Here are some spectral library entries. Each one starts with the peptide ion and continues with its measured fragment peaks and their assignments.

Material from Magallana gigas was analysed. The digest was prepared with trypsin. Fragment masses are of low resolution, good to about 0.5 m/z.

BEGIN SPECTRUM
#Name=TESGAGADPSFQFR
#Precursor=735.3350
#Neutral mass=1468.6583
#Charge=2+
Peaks
1237.6/2.5
1236.6/4.3
1038.5/2.2
1025.5/4.9 [y9 isotope]
1024.5/8.0 [y9]
973.6/8.7
967.6/2.5 [y8]
916.6/2.6
898.5/1.6
897.5/4.7 [y7 isotope]
896.5/8.7 [y7]
836.7/3.2
783.5/1.6
782.5/7.4 [y6 isotope]
781.5/16.4 [y6]
727.4/5.6
726.7/11.0 [parent-H2O++]
720.5/1.9
719.5/2.5
718.5/2.0
717.5/2.7
698.3/3.3
690.4/2.6 [b8 isotope]
689.3/9.0 [b8]
671.4/1.7 [b8-H2O]
654.1/2.0
653.0/2.1
650.4/1.6
649.5/3.9
628.0/1.8
620.9/6.3
620.2/8.7
619.0/100.0
610.0/6.6
597.1/1.8
556.3/3.3 [b7-H2O]
519.3/2.3
459.3/2.0
450.4/1.6 [y3]
375.4/1.6
END SPECTRUM
ID confidence: almost certain, 99%

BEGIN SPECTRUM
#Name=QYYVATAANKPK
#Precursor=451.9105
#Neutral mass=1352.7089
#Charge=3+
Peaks
729.5/4.8 [y7]
690.3/6.0
669.1/67.7
628.4/9.9 [y6]
625.4/6.3 [b5]
608.3/5.4
607.3/13.5 [b5-H2O]
576.8/7.0
575.2/5.1
558.4/6.0 [y5 isotope]
557.4/15.2 [y5]
544.6/28.9
538.5/5.4
537.3/12.2 [b4-NH3]
536.3/5.1 [b4-H2O]
531.9/32.3 [y10++]
521.1/6.9
509.2/5.0
486.3/8.3 [y4]
446.0/94.6 [parent-H2O+++]
445.4/25.1
443.4/21.5
442.7/44.3
441.4/5.9
440.1/100.0
438.2/7.2 [b3-NH3]
434.4/13.8
433.7/10.6
431.3/5.8
425.6/5.6
417.2/4.6
416.3/6.6
409.2/5.2
401.0/46.9 [y8++]
390.5/5.0
381.4/12.6
365.4/17.2 [y7++]
355.0/9.2 [b6-H2O++ or y10+++]
332.0/5.5
314.9/9.6 [y6++]
END SPECTRUM
ID confidence: almost certain, 99%